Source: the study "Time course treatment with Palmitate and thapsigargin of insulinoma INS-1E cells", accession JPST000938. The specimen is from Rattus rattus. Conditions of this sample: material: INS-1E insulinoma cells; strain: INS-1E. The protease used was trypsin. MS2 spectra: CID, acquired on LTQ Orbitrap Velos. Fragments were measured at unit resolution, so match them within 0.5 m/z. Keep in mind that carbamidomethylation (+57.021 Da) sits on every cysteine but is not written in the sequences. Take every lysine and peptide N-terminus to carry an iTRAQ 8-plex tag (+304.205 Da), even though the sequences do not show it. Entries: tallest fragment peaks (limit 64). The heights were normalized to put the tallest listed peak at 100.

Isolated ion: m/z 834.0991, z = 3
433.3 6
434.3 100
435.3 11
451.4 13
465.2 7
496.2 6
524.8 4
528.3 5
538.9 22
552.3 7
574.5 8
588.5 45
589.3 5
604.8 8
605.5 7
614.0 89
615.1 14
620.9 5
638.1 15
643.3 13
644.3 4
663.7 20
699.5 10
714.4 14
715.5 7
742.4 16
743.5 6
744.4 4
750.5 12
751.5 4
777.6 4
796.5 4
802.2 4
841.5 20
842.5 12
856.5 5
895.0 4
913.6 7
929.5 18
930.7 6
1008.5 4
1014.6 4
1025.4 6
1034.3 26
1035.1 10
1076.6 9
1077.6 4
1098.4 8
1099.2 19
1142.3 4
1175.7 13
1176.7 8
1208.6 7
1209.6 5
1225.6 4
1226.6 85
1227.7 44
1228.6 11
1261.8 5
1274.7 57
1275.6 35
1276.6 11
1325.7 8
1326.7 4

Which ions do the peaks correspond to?
434.3,b1
614.0,y8++
1226.6,y8
1274.7,b9
588.5,b8++
1227.7,y8 13C
1275.6,b9 13C
1034.3,y16++
538.9,b7++
663.7,y9++
929.5,b6
638.1,b9++
451.4,y1
1175.7,b8
435.3,b1 13C
699.5,y3
1076.6,b7
1176.7,b8 13C
1325.7,y9
1208.6,y8-H2O
552.3,y2
913.6,y5
930.7,b6 13C
433.3,y1-H2O
1014.6,y6
1077.6,b7 13C
1326.7,y9 13C
796.5,y4-H2O

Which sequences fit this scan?
EPPPGM[Oxidation]FVVPDTVDM[Oxidation]TK
Match probability: 99%

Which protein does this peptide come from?
Ubiquitin-conjugating enzyme E2 Z (Ube2z, Q3B7D1, Rattus norvegicus), residues 116 to 132.

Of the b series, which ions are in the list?
b1, b6, b7, b8 and b9.

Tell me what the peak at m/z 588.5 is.
m/z 588.5 represents b8++, namely the first 8 residues (EPPPGMFV), charge 2+.